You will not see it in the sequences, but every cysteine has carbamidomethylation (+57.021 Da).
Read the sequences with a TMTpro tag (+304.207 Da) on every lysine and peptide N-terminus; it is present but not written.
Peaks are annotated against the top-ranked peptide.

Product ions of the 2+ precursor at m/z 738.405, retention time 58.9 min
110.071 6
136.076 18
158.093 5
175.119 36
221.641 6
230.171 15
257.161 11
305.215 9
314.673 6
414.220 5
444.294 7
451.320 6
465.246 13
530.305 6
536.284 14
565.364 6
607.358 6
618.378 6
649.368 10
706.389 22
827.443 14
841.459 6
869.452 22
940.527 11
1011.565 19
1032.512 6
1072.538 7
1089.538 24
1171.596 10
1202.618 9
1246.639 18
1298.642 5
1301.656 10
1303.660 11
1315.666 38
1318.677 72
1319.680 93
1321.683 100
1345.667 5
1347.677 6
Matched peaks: y1 +R at 175.119, y4 +GIV at 444.294, y5 +Y at 607.358, y7 +GY at 827.443, y7++ at 414.220, y8 +L at 940.527, y9 +A at 1011.565, b1 +C at 465.246, b2 +A at 536.284, b3 +L at 649.368, b4 +G at 706.389, b5 +Y at 869.452, b6 +Y at 1032.512, b7 +G at 1089.538, b8 +I at 1202.618, y1-NH3 at 158.093, y2-NH3 at 257.161, a5 at 841.459, Imm-Y at 136.076, intact tag at 305.215
Candidate peptides:
  CALGYYGIVR (prob. 0.99)
PTMs: only the fixed ones; Theoretical neutral mass: 1474.7927 Da; Explained intensity: 38%; Backbone bonds with an ion: 9 of 9; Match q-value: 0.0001; Organism: Mus musculus; Order taken from the database: none

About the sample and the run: Sample source (organism): Mus musculus. Experimental condition: material: heart. Proteolytic enzyme: trypsin. For these measurements the instrument was Orbitrap Fusion Lumos and fragmentation was done by HCD.